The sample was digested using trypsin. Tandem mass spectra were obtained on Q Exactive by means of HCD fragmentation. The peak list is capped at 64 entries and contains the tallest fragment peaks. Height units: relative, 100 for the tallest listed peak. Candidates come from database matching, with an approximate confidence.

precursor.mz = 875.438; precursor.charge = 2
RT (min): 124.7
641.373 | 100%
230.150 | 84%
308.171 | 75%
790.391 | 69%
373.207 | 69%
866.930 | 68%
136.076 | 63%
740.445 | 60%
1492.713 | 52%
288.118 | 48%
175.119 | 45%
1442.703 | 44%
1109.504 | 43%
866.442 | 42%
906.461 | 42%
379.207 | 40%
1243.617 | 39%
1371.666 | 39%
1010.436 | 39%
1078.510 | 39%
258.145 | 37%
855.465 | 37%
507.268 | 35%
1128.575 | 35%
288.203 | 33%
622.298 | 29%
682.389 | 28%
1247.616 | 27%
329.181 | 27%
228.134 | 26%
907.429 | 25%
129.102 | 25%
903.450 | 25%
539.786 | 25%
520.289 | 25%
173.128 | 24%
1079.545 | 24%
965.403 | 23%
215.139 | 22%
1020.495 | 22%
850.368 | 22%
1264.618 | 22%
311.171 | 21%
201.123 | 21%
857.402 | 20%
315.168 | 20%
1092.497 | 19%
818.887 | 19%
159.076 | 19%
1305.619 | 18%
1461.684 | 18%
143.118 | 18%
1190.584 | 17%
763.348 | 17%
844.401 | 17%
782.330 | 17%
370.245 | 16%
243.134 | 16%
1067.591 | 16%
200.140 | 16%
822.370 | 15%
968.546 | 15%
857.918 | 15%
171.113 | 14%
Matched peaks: 175.12 (y1 +R); 641.37 (y6); 740.45 (y7 +V); 855.47 (y8 +D); 968.55 (y9 +L); 1128.58 (y10 +C[Carbamidomethyl]); 1243.62 (y11 +D); 1371.67 (y12 +Q); 1442.70 (y13 +A); 790.39 (y14(2+) +H); 818.89 (y15(2+) +G); 171.11 (b2 +LG); 308.17 (b3 +H); 379.21 (b4 +A); 507.27 (b5 +Q); 622.30 (b6 +D); 782.33 (b7 +C[Carbamidomethyl]); 1010.44 (b9 +LD); 1109.50 (b10 +V); 1092.50 (b10-17); 143.12 (a2); 866.44 (prec-18(2+)); 866.93 (prec-17(2+)); 200.14 (internal-LN-28); 228.13 (internal-LN)
Candidates, best first:
* LGHAQDC[Carbamidomethyl]LDVPALNAR	99%
Mods: carbamidomethylation on C7 | Theoretical neutral mass: 1748.8628 Da | Matched intensity: 47% | Measured neutral mass: 1748.861 Da | Residues the ladder does not order: P11-A15